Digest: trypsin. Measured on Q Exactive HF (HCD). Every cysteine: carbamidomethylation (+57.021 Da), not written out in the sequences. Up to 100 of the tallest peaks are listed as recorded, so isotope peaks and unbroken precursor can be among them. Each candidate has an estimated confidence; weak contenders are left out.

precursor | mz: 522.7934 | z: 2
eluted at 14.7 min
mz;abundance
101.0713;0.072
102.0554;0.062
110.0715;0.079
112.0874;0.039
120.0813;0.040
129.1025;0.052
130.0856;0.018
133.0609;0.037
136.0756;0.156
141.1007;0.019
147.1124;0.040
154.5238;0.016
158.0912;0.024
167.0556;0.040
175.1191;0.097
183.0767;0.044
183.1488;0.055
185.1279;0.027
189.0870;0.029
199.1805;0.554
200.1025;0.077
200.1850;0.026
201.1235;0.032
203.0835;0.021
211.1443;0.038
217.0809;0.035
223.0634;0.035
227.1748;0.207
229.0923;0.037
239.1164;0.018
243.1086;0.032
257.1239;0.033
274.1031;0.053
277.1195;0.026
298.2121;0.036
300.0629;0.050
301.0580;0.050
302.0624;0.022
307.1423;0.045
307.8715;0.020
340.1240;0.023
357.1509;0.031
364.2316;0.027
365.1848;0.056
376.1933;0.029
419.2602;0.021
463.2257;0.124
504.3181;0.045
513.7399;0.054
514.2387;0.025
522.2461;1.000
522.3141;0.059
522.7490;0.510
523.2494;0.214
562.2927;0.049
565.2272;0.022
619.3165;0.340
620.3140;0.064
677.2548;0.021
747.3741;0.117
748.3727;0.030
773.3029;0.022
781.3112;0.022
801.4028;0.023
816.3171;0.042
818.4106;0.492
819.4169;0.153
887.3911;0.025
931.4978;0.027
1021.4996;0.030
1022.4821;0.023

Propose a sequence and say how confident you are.
LIAQGVSSNR
Posterior probability: 99%

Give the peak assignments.
imm. Q 101.07
imm. R-NH3 112.09
y1-NH3 158.09
y1 175.12
int IA 185.13
a2 199.18
int AQ 200.10
a2 M+1 200.19
b2 227.17
int AQG 257.12
b3 298.21
y7-H2O^2+ 365.18
y3 376.19
y4 463.23
y5 562.29
y6 619.32
y6 M+1 620.31
y7 747.37
y7 M+1 748.37
y8 818.41
y8 M+1 819.42
y9 931.50

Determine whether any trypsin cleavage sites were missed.
Count: 0.